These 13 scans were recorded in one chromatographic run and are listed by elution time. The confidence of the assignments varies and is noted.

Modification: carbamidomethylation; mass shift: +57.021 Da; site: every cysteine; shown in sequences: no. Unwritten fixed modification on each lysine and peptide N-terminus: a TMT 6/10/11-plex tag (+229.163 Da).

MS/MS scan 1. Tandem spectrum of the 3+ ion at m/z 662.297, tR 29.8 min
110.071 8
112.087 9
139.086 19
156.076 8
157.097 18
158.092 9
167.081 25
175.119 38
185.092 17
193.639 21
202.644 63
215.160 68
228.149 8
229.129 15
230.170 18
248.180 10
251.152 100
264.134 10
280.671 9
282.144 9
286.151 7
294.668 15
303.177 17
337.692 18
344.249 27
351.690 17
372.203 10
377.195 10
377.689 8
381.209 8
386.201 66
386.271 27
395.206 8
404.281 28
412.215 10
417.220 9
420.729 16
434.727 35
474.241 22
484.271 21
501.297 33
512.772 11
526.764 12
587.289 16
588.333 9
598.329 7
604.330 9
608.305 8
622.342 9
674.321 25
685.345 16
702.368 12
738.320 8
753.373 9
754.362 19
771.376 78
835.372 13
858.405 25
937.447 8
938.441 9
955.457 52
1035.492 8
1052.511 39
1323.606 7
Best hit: RN[Deamidated]S[Phospho]NSPPSPSSM[Oxidation]NQR 50%
Measured neutral mass: 1983.869 Da
Annotated peaks: 251.15 -> b2++; 771.38 -> y7-CH4SO; 386.20 -> b5-H3PO4++; 955.46 -> y9-CH4SO; 1052.51 -> y10-CH4SO; 175.12 -> y1; 434.73 -> b6-H3PO4++; 501.30 -> b2; 386.27 -> b1; 674.32 -> y6-CH4SO; 858.41 -> y8-CH4SO; 193.64 -> b1++; 484.27 -> b2-NH3; 230.17 -> cleaved tag; 303.18 -> y2; 587.29 -> y5-CH4SO; 835.37 -> y7; 526.76 -> b8-H3PO4++; 264.13 -> internal-SPP-H2O; 158.09 -> y1-NH3; 282.14 -> internal-SPP; 112.09 -> R-NH3 immonium; 417.22 -> y3; 738.32 -> y6; 286.15 -> y2-NH3

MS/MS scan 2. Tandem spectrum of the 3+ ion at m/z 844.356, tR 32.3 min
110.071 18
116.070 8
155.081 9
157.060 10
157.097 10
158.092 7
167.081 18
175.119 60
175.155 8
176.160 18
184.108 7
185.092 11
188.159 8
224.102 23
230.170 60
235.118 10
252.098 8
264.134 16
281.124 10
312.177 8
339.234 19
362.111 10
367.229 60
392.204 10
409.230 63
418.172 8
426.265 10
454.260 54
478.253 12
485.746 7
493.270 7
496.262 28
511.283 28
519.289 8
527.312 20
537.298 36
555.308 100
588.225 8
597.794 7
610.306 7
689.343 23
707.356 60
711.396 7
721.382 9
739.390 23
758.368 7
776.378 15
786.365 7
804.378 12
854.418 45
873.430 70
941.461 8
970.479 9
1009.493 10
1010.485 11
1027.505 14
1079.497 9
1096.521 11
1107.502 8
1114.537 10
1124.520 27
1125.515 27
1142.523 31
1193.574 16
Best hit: HSTPSNSS[Phospho]NPSGPPS[Phospho]PNSPHR via the M+1 peak 45% / HSTPSNS[Phospho]SNPSGPPS[Phospho]PNSPHR via the M+1 peak 35% / HSTPSNSSNPS[Phospho]GPPS[Phospho]PNSPHR via the M+1 peak 10%
The site of the modification is ambiguous.
Protein: Serine/threonine-protein kinase MRCK beta (CDC42BPB, Q9Y5S2)
Measured neutral mass: 2530.046 Da (M+1 peak)
Annotated peaks, taking the likeliest candidate: 555.31 -> b3; 873.43 -> y8-H3PO4; 409.23 -> y3; 230.17 -> cleaved tag; 367.23 -> b1; 175.12 -> y1; 707.36 -> y6; 454.26 -> b2; 537.30 -> b3-H2O; 496.26 -> y4; 689.34 -> y6-H2O; 739.39 -> b5; 527.31 -> a3; 339.23 -> a1; 110.07 -> H immonium; 167.08 -> internal-PS-H2O; 776.38 -> y7-H3PO4; 1027.51 -> y10-H3PO4; 478.25 -> y4-H2O; 185.09 -> internal-PS; 235.12 -> internal-PH; 392.20 -> y3-NH3; 426.27 -> a2; 362.11 -> internal-PPS[Phospho]; 1009.49 -> b8-H3PO4; 157.10 -> internal-PS-CO; 1114.54 -> y11-H3PO4; 155.08 -> internal-GP; 721.38 -> b5-H2O; 970.48 -> y9-H3PO4; 312.18 -> y2; 485.75 -> y9-H3PO4++; 711.40 -> a5; 158.09 -> y1-NH3; 610.31 -> y5

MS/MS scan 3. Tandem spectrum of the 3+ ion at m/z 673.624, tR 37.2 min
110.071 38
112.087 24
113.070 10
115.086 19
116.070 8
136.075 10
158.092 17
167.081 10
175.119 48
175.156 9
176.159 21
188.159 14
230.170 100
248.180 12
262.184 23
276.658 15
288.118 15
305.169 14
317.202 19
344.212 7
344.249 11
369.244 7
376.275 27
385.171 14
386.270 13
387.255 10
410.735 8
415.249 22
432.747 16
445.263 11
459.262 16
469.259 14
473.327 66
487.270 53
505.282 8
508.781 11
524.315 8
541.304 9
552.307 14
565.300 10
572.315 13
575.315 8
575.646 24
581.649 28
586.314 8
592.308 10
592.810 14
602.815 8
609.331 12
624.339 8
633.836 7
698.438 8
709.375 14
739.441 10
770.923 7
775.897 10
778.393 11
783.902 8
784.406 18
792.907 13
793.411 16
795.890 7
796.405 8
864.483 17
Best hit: GGAHGLS[Phospho]RS[Phospho]HS[Phospho]LSGAR 60% / GGAHGLS[Phospho]RS[Phospho]HSLS[Phospho]GAR 20%
The site of the modification is ambiguous.
Measured neutral mass: 2017.850 Da
Annotated peaks, taking the likeliest candidate: 230.17 -> cleaved tag; 175.12 -> y1; 110.07 -> H immonium; 112.09 -> R-NH3 immonium; 415.25 -> b3; 158.09 -> y1-NH3; 276.66 -> b4++; 552.31 -> b4; 305.17 -> b5++; 709.38 -> y7-H3PO4; 572.32 -> y6-H3PO4; 609.33 -> b5; 387.26 -> a3; 524.32 -> a4; 344.21 -> b2

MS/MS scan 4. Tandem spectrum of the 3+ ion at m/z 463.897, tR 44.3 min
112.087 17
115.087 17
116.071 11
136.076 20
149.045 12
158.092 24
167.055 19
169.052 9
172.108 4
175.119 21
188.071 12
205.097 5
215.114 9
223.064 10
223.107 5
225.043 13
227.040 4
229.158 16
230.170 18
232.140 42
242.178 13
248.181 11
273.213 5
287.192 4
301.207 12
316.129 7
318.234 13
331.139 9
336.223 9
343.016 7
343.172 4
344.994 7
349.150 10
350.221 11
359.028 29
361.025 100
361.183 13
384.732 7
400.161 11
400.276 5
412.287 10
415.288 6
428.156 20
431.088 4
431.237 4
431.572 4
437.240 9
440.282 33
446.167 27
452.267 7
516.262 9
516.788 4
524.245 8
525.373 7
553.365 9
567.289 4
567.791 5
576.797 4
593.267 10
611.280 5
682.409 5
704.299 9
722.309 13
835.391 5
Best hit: ARIES[Phospho]YEGR 99%
PTMs: phosphorylation on S5
Elemental formula: C53[13C]4H94N16[15N]O21P
Monoisotopic mass: 1388.6652 Da
Protein: STARD3 N-terminal-like protein (STARD3NL, O95772)
Measured neutral mass: 1388.669 Da
Annotated peaks: 232.14 -> y2; 440.28 -> b2-NH3; 158.09 -> y1-NH3; 175.12 -> y1; 136.08 -> Y immonium; 230.17 -> cleaved tag; 112.09 -> R-NH3 immonium; 229.16 -> b2++; 722.31 -> y6-H3PO4; 361.18 -> y3; 301.21 -> b1; 350.22 -> b4++; 593.27 -> y5-H3PO4; 215.11 -> y2-NH3; 553.37 -> b3-NH3; 524.25 -> y4; 384.73 -> b5-H3PO4++; 835.39 -> y7-H3PO4; 682.41 -> b4-NH3; 273.21 -> a1; 343.17 -> y3-H2O; 431.57 -> parent-H3PO4+++ M+1; 431.24 -> parent-H3PO4+++

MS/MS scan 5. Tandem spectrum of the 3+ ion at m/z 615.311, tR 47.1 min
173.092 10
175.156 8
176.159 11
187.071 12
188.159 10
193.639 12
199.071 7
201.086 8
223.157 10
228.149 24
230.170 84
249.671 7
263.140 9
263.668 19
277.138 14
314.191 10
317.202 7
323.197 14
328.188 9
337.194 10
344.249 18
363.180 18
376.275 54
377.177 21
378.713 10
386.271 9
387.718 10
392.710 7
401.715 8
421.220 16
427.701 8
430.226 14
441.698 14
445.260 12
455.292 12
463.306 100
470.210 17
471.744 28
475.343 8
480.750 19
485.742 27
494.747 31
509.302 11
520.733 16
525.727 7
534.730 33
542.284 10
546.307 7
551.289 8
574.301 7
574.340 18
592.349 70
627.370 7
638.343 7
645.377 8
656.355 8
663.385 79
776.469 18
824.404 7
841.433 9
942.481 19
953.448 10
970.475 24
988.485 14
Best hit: RS[Phospho]AEEGELAESK 99%
PTMs: phosphorylation on S2
Elemental formula: C68[13C]8H129N18[15N]2O30P
Monoisotopic mass: 1842.9130 Da
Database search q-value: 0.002
Protein: 182 kDa tankyrase-1-binding protein (TNKS1BP1, Q9C0C2)
Measured neutral mass: 1842.911 Da
Annotated peaks: 463.31 -> y2; 230.17 -> cleaved tag; 663.39 -> y4; 592.35 -> y3; 376.28 -> y1; 534.73 -> b7++; 485.74 -> b7-H3PO4++; 228.15 -> b2-H3PO4++; 970.48 -> b7-H3PO4; 377.18 -> b4++; 263.67 -> b3-H3PO4++; 574.34 -> y3-H2O; 776.47 -> y5; 470.21 -> b6++; 421.22 -> b6-H3PO4++; 277.14 -> b2++; 441.70 -> b5++; 455.29 -> b2-H3PO4; 193.64 -> b1++; 187.07 -> internal-EG; 542.28 -> b8-H3PO4++; 173.09 -> internal-AE-CO; 841.43 -> b6-H3PO4; 328.19 -> b4-H3PO4++; 386.27 -> b1; 645.38 -> y4-H2O; 201.09 -> internal-AE; 392.71 -> b5-H3PO4++; 525.73 -> b7-H2O++

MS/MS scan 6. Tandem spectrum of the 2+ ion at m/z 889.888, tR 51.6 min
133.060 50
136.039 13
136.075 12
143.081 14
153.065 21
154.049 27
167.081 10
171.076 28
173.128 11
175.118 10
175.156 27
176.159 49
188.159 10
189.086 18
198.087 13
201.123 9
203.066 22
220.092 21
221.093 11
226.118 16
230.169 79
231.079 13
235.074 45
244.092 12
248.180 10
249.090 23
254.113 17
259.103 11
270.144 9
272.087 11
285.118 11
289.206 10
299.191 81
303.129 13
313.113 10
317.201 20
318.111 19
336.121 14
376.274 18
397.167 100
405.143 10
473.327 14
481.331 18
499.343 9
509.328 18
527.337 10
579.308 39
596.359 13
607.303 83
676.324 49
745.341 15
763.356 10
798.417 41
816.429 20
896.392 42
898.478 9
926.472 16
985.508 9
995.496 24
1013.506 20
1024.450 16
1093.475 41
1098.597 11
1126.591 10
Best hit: S[Phospho]PISSDQSLSM[Oxidation]TSN 85%
PTMs: phosphorylation on S1 and oxidation on M11
Elemental formula: C65[13C]4H117N17[15N]O32PS
Monoisotopic mass: 1777.7644 Da
Protein: Mediator of RNA polymerase II transcription subunit 1 (MED1, Q15648)
Measured neutral mass: 1777.761 Da
Annotated peaks: 397.17 -> b1; 607.30 -> b3; 230.17 -> cleaved tag; 133.06 -> y1; 676.32 -> b4-H2O; 235.07 -> internal-SM[Oxidation]; 896.39 -> b6; 1093.48 -> b8-H2O; 798.42 -> b6-H3PO4; 579.31 -> a3; 171.08 -> internal-TS-H2O; 249.09 -> internal-M[Oxidation]T; 203.07 -> y2-NH3; 220.09 -> y2; 1013.51 -> b8-H3PO4; 318.11 -> internal-SM[Oxidation]T-H2O; 509.33 -> b3-H3PO4; 189.09 -> internal-TS; 926.47 -> b7-H3PO4; 1024.45 -> b7; 336.12 -> internal-SM[Oxidation]T; 303.13 -> y3-H2O; 231.08 -> internal-M[Oxidation]T-H2O; 596.36 -> b4-H3PO4; 244.09 -> internal-DQ; 221.09 -> internal-M[Oxidation]T-CO; 173.13 -> internal-IS-CO; 763.36 -> b5-H2O; 1126.59 -> b9-H3PO4; 201.12 -> internal-IS

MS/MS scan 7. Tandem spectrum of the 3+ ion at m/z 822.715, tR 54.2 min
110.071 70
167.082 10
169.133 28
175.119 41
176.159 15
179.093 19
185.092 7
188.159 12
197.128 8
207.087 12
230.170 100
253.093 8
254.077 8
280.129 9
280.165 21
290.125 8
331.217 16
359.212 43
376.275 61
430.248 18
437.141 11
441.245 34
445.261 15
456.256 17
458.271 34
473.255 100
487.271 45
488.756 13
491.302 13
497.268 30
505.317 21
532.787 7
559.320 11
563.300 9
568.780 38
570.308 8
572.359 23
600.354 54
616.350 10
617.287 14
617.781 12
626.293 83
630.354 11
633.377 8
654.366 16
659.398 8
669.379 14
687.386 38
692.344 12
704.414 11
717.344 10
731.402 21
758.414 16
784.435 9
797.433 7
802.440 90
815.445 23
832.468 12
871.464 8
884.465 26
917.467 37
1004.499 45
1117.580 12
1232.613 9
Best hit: EAGLSQSHDDLS[Phospho]N[Deamidated]ATATPSVR 65% / EAGLSQS[Phospho]HDDLSNATATPSVR via the M+1 peak 20%
Protein: Phospholipid transfer protein C2CD2L (C2CD2L, O14523)
Measured neutral mass: 2465.123 Da
Annotated peaks, taking the likeliest candidate: 230.17 -> cleaved tag; 802.44 -> y8; 626.29 -> b10-H2O++; 110.07 -> H immonium; 600.35 -> b4; 487.27 -> b3; 359.21 -> b1; 175.12 -> y1; 568.78 -> b9-H2O++; 687.39 -> b5; 917.47 -> y9; 458.27 -> y4; 441.25 -> y4-NH3; 884.47 -> b7-H2O; 815.45 -> b6; 572.36 -> a4; 731.40 -> y7; 280.17 -> y5++; 430.25 -> b2; 331.22 -> a1; 669.38 -> b5-H2O; 630.35 -> y6; 559.32 -> y5; 167.08 -> internal-PS-H2O; 784.44 -> y8-H2O; 253.09 -> internal-HD; 797.43 -> b6-H2O; 185.09 -> internal-PS

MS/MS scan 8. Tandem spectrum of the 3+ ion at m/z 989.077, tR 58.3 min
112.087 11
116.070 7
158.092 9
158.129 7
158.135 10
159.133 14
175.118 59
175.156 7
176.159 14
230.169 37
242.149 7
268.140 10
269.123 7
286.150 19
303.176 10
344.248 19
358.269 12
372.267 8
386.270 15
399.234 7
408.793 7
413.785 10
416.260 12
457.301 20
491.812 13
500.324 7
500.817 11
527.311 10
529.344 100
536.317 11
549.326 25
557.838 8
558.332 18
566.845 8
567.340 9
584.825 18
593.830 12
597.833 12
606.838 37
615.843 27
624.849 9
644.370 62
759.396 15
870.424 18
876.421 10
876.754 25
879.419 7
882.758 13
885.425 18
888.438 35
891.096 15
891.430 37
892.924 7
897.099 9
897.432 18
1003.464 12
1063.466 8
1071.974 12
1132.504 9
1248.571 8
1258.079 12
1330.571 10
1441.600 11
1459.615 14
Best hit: RKT[Phospho]SS[Phospho]DDES[Phospho]EEDEDDLLQR 45% / RKTS[Phospho]S[Phospho]DDES[Phospho]EEDEDDLLQR 10%
The site of the modification is ambiguous.
Measured neutral mass: 2964.209 Da
Annotated peaks, taking the likeliest candidate: 529.34 -> y4; 644.37 -> y5; 175.12 -> y1; 230.17 -> cleaved tag; 888.44 -> y7; 457.30 -> b4-H3PO4++; 286.15 -> y2-NH3; 870.42 -> y7-H2O; 386.27 -> b1; 759.40 -> y6; 1459.62 -> y12-H3PO4; 1003.46 -> y8; 416.26 -> y3; 112.09 -> R-NH3 immonium; 413.79 -> b3-H3PO4++; 303.18 -> y2; 1330.57 -> y11-H3PO4; 1132.50 -> y9; 158.09 -> y1-NH3; 372.27 -> b2++; 399.23 -> y3-NH3; 242.15 -> internal-LQ

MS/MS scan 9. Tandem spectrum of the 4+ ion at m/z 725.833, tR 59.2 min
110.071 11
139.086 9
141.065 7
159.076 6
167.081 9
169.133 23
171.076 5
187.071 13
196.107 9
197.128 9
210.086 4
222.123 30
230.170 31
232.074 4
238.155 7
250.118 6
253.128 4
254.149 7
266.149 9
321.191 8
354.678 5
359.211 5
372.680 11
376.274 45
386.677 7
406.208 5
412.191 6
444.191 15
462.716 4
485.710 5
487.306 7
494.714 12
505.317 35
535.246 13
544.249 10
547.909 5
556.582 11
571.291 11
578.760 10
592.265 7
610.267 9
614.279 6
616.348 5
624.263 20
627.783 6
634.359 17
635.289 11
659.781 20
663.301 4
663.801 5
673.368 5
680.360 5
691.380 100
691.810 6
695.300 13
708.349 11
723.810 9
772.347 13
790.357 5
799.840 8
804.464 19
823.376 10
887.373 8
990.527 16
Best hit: EM[Oxidation]EHN[Deamidated]T[Phospho]VCAAGTSPVGEIGEEK 90%
PTMs: oxidation on M2, deamidation on N5 and phosphorylation on T6
Elemental formula: C111[13C]8H193N28[15N]2O47PS2
Monoisotopic mass: 2899.3023 Da
Protein: Protein SON (SON, P18583)
Measured neutral mass: 2899.303 Da
Annotated peaks: 691.38 -> y4; 376.27 -> y1; 505.32 -> y2; 230.17 -> cleaved tag; 169.13 -> internal-PV-CO; 804.46 -> y5; 634.36 -> y3; 990.53 -> y7; 444.19 -> b5++; 772.35 -> b4; 535.25 -> b7-H3PO4++; 187.07 -> internal-GE; 571.29 -> b3-CH4SO; 635.29 -> b3; 708.35 -> b4-CH4SO; 110.07 -> H immonium; 823.38 -> b5-CH4SO; 197.13 -> internal-PV; 887.37 -> b5; 386.68 -> b4++; 141.07 -> internal-GT-H2O; 487.31 -> y2-H2O; 254.15 -> internal-PVG; 159.08 -> internal-GT; 673.37 -> y4-H2O; 485.71 -> b6-H3PO4++; 359.21 -> b1; 616.35 -> y3-H2O; 232.07 -> internal-CA

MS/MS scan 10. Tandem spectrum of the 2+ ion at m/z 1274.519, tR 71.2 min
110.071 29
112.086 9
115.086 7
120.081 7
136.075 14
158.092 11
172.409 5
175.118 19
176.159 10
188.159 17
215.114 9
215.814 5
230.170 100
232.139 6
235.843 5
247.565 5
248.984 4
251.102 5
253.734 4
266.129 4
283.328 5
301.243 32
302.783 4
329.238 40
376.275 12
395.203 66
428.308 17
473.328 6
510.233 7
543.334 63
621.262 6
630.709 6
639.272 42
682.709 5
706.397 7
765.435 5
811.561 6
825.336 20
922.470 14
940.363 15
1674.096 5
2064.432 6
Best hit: VVDYS[Phospho]QFQESDDADEDYGR via the M+1 peak 70% / VVDYSQFQES[Phospho]DDADEDYGR via the M+1 peak 15% / VVDYS[Phospho]QFQ[Deamidated]ESDDADEDYGR 5% / VVDYS[Phospho]Q[Deamidated]FQESDDADEDYGR 5%
Protein: Nuclear ubiquitous casein and cyclin-dependent kinase substrate 1 (NUCKS1, Q9H1E3)
Measured neutral mass: 2547.023 Da (M+1 peak)
Annotated peaks, taking the likeliest candidate: 230.17 -> cleaved tag; 395.20 -> y3; 543.33 -> b3; 639.27 -> y5; 329.24 -> b1; 301.24 -> a1; 825.34 -> y7; 175.12 -> y1; 428.31 -> b2; 940.36 -> y8; 136.08 -> Y immonium; 158.09 -> y1-NH3; 215.11 -> y2-NH3; 112.09 -> R-NH3 immonium; 706.40 -> b4; 120.08 -> F immonium; 510.23 -> y4; 232.14 -> y2; 621.26 -> y5-H2O

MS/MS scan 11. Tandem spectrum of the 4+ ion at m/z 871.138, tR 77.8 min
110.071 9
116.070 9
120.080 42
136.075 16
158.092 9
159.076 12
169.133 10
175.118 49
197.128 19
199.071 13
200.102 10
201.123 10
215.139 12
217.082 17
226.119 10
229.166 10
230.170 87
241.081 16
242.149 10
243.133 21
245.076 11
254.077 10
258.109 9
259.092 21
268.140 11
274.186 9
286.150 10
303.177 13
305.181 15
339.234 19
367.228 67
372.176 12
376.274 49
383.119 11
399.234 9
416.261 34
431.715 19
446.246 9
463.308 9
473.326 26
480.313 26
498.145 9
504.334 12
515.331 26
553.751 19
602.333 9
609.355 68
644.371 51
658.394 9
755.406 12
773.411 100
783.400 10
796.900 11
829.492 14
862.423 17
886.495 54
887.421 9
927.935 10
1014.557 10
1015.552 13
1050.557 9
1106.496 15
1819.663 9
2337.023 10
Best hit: HLESS[Phospho]DEDEKM[Oxidation]DEES[Phospho]AQIEEVLQR via the M+1 peak 35% / HLES[Phospho]SDEDEKM[Oxidation]DEES[Phospho]AQIEEVLQR via the M+1 peak 30% / HLES[Phospho]S[Phospho]DEDEKM[Oxidation]DEESAQIEEVLQR via the M+1 peak 25%
The site of the modification is ambiguous.
Protein: Utrophin (UTRN, P46939)
Measured neutral mass: 3480.523 Da (M+1 peak)
Annotated peaks, taking the likeliest candidate: 773.41 -> y6; 230.17 -> cleaved tag; 609.36 -> b3; 367.23 -> b1; 886.50 -> y7; 644.37 -> y5; 175.12 -> y1; 416.26 -> y3; 480.31 -> b2; 515.33 -> y4; 243.13 -> internal-LE; 259.09 -> internal-EE; 339.23 -> a1; 217.08 -> internal-ES; 241.08 -> internal-EE-H2O; 305.18 -> b3++; 199.07 -> internal-ES-H2O; 1015.55 -> y8 M+1; 303.18 -> y2; 372.18 -> internal-IEE; 215.14 -> internal-LE-CO; 755.41 -> y6-H2O; 245.08 -> internal-DE; 286.15 -> y2-NH3; 200.10 -> internal-AQ; 1014.56 -> y8; 242.15 -> internal-QI; 158.09 -> y1-NH3; 399.23 -> y3-NH3; 110.07 -> H immonium; 602.33 -> internal-DEK

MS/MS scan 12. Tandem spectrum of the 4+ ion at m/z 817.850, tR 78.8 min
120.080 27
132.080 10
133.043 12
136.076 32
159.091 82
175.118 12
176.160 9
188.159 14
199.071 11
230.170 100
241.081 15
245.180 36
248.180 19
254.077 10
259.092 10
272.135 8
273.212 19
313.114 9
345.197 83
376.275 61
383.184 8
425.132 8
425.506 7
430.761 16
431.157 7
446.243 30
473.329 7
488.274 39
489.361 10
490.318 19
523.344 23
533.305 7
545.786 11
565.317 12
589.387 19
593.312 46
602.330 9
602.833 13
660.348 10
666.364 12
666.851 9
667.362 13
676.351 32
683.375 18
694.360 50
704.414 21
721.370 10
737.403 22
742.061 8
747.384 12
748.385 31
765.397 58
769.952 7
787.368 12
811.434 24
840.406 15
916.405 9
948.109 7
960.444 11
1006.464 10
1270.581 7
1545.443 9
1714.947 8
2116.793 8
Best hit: NTFTAWS[Phospho]DEES[Phospho]DYEIDDRDVNK via the M+1 peak 60% / N[Deamidated]T[Phospho]FT[Phospho]AWSDEESDYEIDDRDVNK 20% / NTFT[Phospho]AWSDEES[Phospho]DYEIDDRDVNK via the M+1 peak 10%
Protein: La-related protein 1 (LARP1, Q6PKG0)
Measured neutral mass: 3267.371 Da (M+1 peak)
Annotated peaks, taking the likeliest candidate: 230.17 -> cleaved tag; 159.09 -> W immonium; 376.28 -> y1; 488.27 -> y6++; 136.08 -> Y immonium; 676.35 -> b4-NH3; 748.39 -> y10++; 120.08 -> F immonium; 704.41 -> y4; 589.39 -> y3; 490.32 -> y2; 430.76 -> y5++; 840.41 -> y12-H3PO4++; 602.83 -> y8++ M+1; 747.38 -> b5-NH3; 545.79 -> y7++; 602.33 -> y8++; 666.85 -> y9++

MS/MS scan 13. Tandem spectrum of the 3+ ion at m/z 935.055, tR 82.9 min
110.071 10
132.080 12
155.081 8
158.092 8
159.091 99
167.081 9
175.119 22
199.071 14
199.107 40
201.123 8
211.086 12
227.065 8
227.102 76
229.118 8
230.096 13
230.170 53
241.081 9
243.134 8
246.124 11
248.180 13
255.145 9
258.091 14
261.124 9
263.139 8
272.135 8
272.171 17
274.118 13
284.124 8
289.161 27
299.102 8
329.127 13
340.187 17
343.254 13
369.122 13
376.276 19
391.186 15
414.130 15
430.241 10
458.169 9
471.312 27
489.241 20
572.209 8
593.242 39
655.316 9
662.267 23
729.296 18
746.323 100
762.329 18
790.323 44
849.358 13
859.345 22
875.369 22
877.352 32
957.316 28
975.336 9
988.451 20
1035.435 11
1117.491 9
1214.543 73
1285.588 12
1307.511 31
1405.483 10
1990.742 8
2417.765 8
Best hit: CS[Phospho]DSQ[Deamidated]SWEDIAPEIEPCAENR 90%
PTMs: phosphorylation on S2 and deamidation on Q5
Elemental formula: C109[13C]4H173N29[15N]O47PS2
Monoisotopic mass: 2802.1353 Da
Protein: TP53-binding protein 1 (TP53BP1, Q12888)
Measured neutral mass: 2802.143 Da
Annotated peaks: 746.32 -> y6; 159.09 -> W immonium; 227.10 -> internal-PE; 1214.54 -> y10; 230.17 -> cleaved tag; 790.32 -> b5-H3PO4; 199.11 -> internal-PE-CO; 877.35 -> b6-H3PO4; 1307.51 -> b9-H3PO4; 957.32 -> b6-H2O; 289.16 -> y2; 175.12 -> y1; 875.37 -> y7; 988.45 -> y8; 489.24 -> y4; 729.30 -> y6-NH3; 340.19 -> internal-PEI; 258.09 -> internal-PC; 230.10 -> internal-PC-CO; 274.12 -> internal-SW; 329.13 -> internal-PCA; 1285.59 -> y11; 246.12 -> internal-SW-CO; 1405.48 -> b9; 975.34 -> b6; 1117.49 -> y9; 458.17 -> internal-EPCA; 229.12 -> internal-DI; 243.13 -> internal-EI; 272.14 -> y2-NH3; 158.09 -> y1-NH3; 572.21 -> internal-PCAEN; 201.12 -> internal-DI-CO

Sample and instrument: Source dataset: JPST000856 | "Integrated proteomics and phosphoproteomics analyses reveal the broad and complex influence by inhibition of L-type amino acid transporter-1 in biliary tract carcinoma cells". Organism of origin: Homo sapiens. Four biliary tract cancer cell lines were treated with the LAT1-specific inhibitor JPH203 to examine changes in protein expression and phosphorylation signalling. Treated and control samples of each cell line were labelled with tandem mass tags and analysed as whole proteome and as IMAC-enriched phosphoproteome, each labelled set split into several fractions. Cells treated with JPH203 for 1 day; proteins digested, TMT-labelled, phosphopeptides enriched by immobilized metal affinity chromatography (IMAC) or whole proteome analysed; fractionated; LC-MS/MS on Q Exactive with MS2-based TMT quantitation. Conditions of this sample: strain: KKU-100; material: biliary tract cancer cells; extract: IMAC phosphopeptide enrichment. Cleavage enzyme: trypsin. Mass spectrometer used: Q Exactive.